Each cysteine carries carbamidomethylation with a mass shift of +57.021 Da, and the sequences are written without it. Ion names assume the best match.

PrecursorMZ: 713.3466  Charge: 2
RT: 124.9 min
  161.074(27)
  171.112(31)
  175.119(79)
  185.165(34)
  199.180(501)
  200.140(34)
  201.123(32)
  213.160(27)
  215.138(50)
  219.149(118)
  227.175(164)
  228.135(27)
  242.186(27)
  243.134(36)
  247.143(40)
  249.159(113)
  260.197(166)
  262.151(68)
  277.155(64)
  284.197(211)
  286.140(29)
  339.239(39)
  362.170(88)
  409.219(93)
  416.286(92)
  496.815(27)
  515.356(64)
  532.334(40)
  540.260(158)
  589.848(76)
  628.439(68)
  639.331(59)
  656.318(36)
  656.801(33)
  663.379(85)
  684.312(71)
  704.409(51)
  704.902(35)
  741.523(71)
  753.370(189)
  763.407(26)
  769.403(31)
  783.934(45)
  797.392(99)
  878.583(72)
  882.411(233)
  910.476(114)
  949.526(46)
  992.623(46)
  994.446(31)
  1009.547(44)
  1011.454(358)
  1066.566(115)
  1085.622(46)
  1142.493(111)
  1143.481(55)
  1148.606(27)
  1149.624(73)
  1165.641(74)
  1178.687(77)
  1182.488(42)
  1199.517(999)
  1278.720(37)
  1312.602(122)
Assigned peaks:
171.112: int. LG
175.119: y1
199.180: a2
227.175: b2
262.151: y2
284.197: b3
409.219: y3
540.260: y4
639.331: y5
656.801: y11++
753.370: y6
882.411: y7
1011.454: y8
1142.493: y9
1182.488: y10-NH3
1199.517: y10
1312.602: y11
Putative IDs:
  ILGMEENVMFSR (99%)
Chemical formula: C61H100N16O19S2 | Theoretical neutral mass: 1424.6792 Da | Intensity explained: 56% | Backbone bonds with an ion: 11 of 11 | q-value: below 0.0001 | From protein: Arginine--tRNA ligase (argS, O67068)
Probable co-eluting peptide: VFDANHLIVGVLK/2 at m/z 712.92, with b2 247.143, y2 260.197, b3 362.170, y4 416.286, y5 515.356, y6 628.439, b6 684.312, y7 741.523, b7 797.392, y8 878.583, b8 910.476, y9 992.623, b9 1009.547, b10 1066.566, b11 1165.641, y11 1178.687, b12 1278.720

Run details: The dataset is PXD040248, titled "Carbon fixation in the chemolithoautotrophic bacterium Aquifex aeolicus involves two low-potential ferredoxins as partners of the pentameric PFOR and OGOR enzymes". The sample comes from Aquifex aeolicus. Shotgun proteomic profiling of the chemolithoautotrophic hyperthermophile Aquifex aeolicus grown on hydrogen, thiosulfate and CO2, to check which carbon fixation enzymes (reverse TCA cycle, putative Wood-Ljungdahl-like pathway) are produced. These two runs are duplicate total-protein extracts prepared with the S-Trap method; there is no experimental contrast. Experimental condition: strain: VF5; material: cells; medium: SME mineral medium with thiosulfate under H2/CO2; time: late exponential phase; extract: total protein extract (5% SDS), S-Trap digestion. Digestion enzyme: trypsin. Acquisition: HCD on Q Exactive.